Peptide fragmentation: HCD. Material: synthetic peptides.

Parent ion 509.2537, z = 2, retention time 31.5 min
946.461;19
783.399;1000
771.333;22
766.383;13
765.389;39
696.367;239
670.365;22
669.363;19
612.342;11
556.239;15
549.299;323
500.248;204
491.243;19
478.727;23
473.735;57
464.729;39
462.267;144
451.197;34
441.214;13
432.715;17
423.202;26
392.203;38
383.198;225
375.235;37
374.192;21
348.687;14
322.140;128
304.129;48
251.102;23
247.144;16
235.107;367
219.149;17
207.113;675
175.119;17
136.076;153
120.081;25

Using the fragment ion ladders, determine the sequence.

Precursor m/z = 509.2537, charge = 2+, neutral mass = 1016.493 Da.

The y series is read from the C-terminus and starts from water plus a proton (19.018):
y1 175.119: +156.101 = R
y3 375.235: +200.116 = maybe L/I + S, or T + V; order not shown
y4 462.267: +87.032 = S
y5 549.299: +87.032 = S
y6 696.367: +147.068 = F
y7 783.399: +87.032 = S
y8 946.461: +163.062 = Y
Spacing between the final y ion and MH+: 71.04 = A

b ladder, starting at 1.007 for a proton, read from the N-terminus:
b2 235.107: +234.100 = maybe A + Y, or F + S, or H + P; order not shown
b3 322.140: +87.033 = S
b5 556.239: +234.099 = maybe A + Y, or F + S, or H + P; order not shown

From these steps alone: AYSFSS(200.116 Da)R.

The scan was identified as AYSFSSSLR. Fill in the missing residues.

SL accounts for the 200.116 gap (calc. 200.116).
Peptide mass: 1016.493 Da (calculated).

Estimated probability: 99%
Peak labels: Imm-F 120.08, Imm-Y 136.08, y_1 175.12, a_2 207.11, b_2 235.11, internal-YS 251.10, b_3-H2O 304.13, b_3 322.14, y_6++ 348.69, y_3 375.24, y_7-H2O++ 383.20, y_7++ 392.20, b_4-H2O 451.20, y_4 462.27, y_8-H2O++ 464.73, y_8++ 473.74, precursor-H2O++ 500.25, y_5 549.30, b_5 556.24, y_6 696.37, y_7-H2O 765.39, y_7 783.40, y_8 946.46